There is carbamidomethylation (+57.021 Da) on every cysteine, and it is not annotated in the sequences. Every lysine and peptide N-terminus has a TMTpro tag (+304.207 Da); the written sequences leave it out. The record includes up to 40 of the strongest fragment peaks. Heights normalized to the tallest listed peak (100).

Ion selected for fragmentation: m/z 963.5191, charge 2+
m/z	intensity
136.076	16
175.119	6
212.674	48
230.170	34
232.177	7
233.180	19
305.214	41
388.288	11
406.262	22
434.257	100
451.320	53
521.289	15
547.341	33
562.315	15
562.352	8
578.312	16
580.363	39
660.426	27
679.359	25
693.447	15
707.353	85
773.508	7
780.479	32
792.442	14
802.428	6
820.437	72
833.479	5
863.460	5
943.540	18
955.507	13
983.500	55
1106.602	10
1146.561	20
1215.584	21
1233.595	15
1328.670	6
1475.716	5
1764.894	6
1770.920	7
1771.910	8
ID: ESGELYYSIEK (99%)
PTMs: only the fixed ones | Elemental formula: C75[13C]14H138N14[15N]4O28 | Monoisotopic mass: 1925.0279 Da | Bonds covered: 10 of 10 | Observed mass: 1925.024 Da | Order not shown by the fragments: none
Identified fragments:
136.076	16	imm Y
175.119	6	?
212.674	48	?
230.170	34	?
232.177	7	?
233.180	19	?
305.214	41	intact tag
388.288	11	?
406.262	22	a1
434.257	100	b1
451.320	53	y1
521.289	15	b2
547.341	33	?
562.315	15	?
562.352	8	y2-18
578.312	16	b3
580.363	39	y2
660.426	27	?
679.359	25	a4
693.447	15	y3
707.353	85	b4
773.508	7	?
780.479	32	y4
792.442	14	a5
802.428	6	b5-18
820.437	72	b5
833.479	5	?
863.460	5	?
943.540	18	y5
955.507	13	a6
983.500	55	b6
1106.602	10	y6
1146.561	20	b7
1215.584	21	b8-18
1233.595	15	b8
1328.670	6	b9-18
1475.716	5	b10
1764.894	6	?
1770.920	7	?
1771.910	8	?

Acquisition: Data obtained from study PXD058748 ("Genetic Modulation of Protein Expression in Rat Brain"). Species of origin: Rattus norvegicus. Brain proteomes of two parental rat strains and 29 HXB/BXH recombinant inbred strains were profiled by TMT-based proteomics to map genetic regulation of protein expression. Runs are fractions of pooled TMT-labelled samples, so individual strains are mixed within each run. Sample details: material: whole brain. Protease used: trypsin. MS instrument: Orbitrap Fusion | fragmentation: HCD.